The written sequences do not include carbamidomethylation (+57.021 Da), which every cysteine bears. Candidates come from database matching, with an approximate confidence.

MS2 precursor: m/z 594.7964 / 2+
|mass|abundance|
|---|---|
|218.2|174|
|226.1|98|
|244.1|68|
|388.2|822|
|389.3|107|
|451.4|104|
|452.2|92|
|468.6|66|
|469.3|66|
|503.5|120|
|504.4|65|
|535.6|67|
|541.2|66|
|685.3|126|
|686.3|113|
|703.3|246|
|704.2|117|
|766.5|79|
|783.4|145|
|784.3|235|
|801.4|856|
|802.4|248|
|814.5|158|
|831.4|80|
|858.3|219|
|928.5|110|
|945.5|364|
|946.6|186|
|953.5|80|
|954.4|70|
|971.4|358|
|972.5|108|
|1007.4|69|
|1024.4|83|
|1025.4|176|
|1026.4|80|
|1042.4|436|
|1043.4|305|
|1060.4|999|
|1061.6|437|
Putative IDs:
- KDNQEADGLAK 99%
Modifications: none
Formula: C48H81N15O20
Error: +0.0 ppm
Backbone bonds with an ion: 9 of 10
Protein match: Uncharacterized protein YpeP (ypeP, P54164)
Location: 193-203
Species: Bacillus subtilis
Precursor neutral mass: 1187.578 Da
Fragment matches:
- y10, 1060.4
- b7, 801.4
- y4, 388.2
- y10 iso1, 1061.6
- b10, 1042.4
- y9, 945.5
- b9, 971.4
- b10 iso1, 1043.4
- b7 iso1, 802.4
- y7, 703.3
- b7-NH3, 784.3
- b8, 858.3
- y9 iso1, 946.6
- b10-NH3, 1025.4
- y2, 218.2
- y8-NH3, 814.5
- b7-H2O, 783.4
- y7-H2O, 685.3
- y5, 503.5
- y7 iso1, 704.2
- y9-NH3, 928.5
- b9 iso1, 972.5
- y4 iso1, 389.3
- b2-H2O, 226.1
- b10-H2O, 1024.4
- b10-NH3 iso1, 1026.4
- b9-H2O, 953.5
- y8, 831.4
- b2, 244.1
- b4-NH3, 469.3

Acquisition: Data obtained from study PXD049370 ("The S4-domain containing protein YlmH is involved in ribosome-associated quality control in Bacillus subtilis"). Sample: Bacillus subtilis subsp. subtilis str. 168. Sample conditions: strain: 168; material: cells; medium: LB; extract: anti-FLAG affinity pull-down, in-gel tryptic digest. Protease: trypsin. Source instrument: Q Exactive Plus. MS2 resolution: low (0.5 m/z tolerance).